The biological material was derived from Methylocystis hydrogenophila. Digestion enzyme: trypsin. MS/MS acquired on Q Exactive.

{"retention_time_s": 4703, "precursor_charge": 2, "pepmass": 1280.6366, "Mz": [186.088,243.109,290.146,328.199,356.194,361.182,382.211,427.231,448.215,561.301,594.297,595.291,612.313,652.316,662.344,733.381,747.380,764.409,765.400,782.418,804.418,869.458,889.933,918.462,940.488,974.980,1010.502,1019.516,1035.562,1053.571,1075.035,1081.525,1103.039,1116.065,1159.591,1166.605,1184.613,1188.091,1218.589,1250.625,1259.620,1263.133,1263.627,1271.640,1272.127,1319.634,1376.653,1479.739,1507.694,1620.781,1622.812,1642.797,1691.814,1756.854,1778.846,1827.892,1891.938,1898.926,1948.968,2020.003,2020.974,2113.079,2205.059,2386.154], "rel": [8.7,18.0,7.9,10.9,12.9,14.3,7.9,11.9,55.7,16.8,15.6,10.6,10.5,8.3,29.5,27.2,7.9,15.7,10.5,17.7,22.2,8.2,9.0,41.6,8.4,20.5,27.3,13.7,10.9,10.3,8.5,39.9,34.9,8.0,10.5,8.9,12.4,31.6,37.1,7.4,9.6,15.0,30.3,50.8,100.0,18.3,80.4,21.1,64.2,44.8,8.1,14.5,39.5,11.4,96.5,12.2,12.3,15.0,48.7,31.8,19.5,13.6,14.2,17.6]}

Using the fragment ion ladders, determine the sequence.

The 2+ precursor at m/z 1280.6366 corresponds to a neutral mass of 2559.259 Da.

y series, C-terminal residue first, counted from water plus a proton (19.018):
y2 290.146: +271.128 = tentatively D + R, order unknown
y3 361.182: +71.036 = A
y4 448.215: +87.033 = S
y5 561.301: +113.086 = L/I
y6 662.344: +101.043 = T
y7 733.381: +71.037 = A
y8 804.418: +71.037 = A
y9 918.462: +114.044 = N
y10 1081.525: +163.063 = Y
y11 1218.589: +137.064 = H
y12 1319.634: +101.045 = T
y13 1376.653: +57.019 = G
y14 1507.694: +131.041 = M
y15 1620.781: +113.087 = L/I
y16 1691.814: +71.033 = A
y17 1778.846: +87.032 = S
y18 1891.938: +113.092 = L/I
y19 1948.968: +57.030 = G
y20 2020.003: +71.035 = A
The gap from the last y ion to the whole peptide (MH+) is 540.26, which corresponds to an unresolved gap

b series, N-terminal end first, starting from the mass of a proton (1.007):
b2 186.088: +185.081 = tentatively A + N, or G + Q, order unknown
b3 243.109: +57.021 = G
b4 356.194: +113.085 = L/I
b? 612.313: +256.119 = maybe Q + Q
b? 782.418: +170.105 = tentatively A + V, or G + L/I, order unknown
b? 869.458: +87.040 = S
b? 940.488: +71.030 = A
b? 1053.571: +113.083 = L/I
b? 1184.613: +131.042 = M
b? 1479.739: +295.126 = an unresolved gap
b? 1642.797: +163.058 = Y
b? 1756.854: +114.057 = N
b? 1827.892: +71.038 = A
b? 1898.926: +71.034 = A
b? 2386.154: +487.228 = an unresolved gap
The last b ion falls 156.10 short of MH+ minus water, which corresponds to R

Given the precursor mass, the b ion at 356.194 and the y ion at 2020.003 break bonds that are 185.08 apart: tentatively A + N, or G + Q, order unknown
Given the precursor mass, the b ion at 2386.154 and the y ion at 290.146 break bonds that are 115.03 apart: D

Sequence with mass gaps: <185.081>GL<185.08>AGLSALMGTHYNAATLSADR. L stands for leucine or isoleucine, which have the same mass.

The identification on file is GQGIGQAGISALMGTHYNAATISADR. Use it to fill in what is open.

- GQ: calculated 185.080, observed 185.081
- GQ: calculated 185.080, observed 185.08
The peptide's calculated mass is 2559.250 Da.

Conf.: 99%
Marked peaks:
| m/z | ion |
|---|---|
| 1272.127 | precursor-NH3(2+) |
| 1778.846 | y17 |
| 1376.653 | y13 |
| 1507.694 | y14 |
| 448.215 | y4 |
| 1271.640 | precursor-H2O(2+) |
| 1948.968 | y19 |
| 1620.781 | y15 |
| 918.462 | y9 |
| 1081.525 | y10 |
| 1691.814 | y16 |
| 1218.589 | y11 |
| 1103.039 | y22(2+) |
| 2020.003 | y20 |
| 1188.091 | y24(2+) |
| 662.344 | y6 |
| 1010.502 | y20(2+) |
| 733.381 | y7 |
| 804.418 | y8 |
| 1479.739 | b16 |
| 974.980 | y19(2+) |
| 1319.634 | y12 |
| 243.109 | b3 |
| 782.418 | b9 |
| 2386.154 | b25 |
| 561.301 | y5 |
| 764.409 | b9-H2O |
| 594.297 | b7-H2O |
| 1898.926 | b20 |
| 1642.797 | b17 |
| 361.182 | y3 |
| 2205.059 | y22 |
| 2113.079 | b22 |
| 356.194 | b4 |
| 1184.613 | b13 |
| 1891.938 | y18 |
| 1827.892 | b19 |
| 1756.854 | b18 |
| 328.199 | a4 |
| 1035.562 | b12-H2O |
| 595.291 | b7-NH3 |
| 1159.591 | y23(2+) |
| 612.313 | b7 |
| 765.400 | b9-NH3 |
| 1053.571 | b12 |
| 889.933 | y17(2+) |
| 1166.605 | b13-H2O |
| 186.088 | b2 |
| 940.488 | b11 |
| 652.316 | b8-NH3 |
| 869.458 | b10 |
| 290.146 | y2 |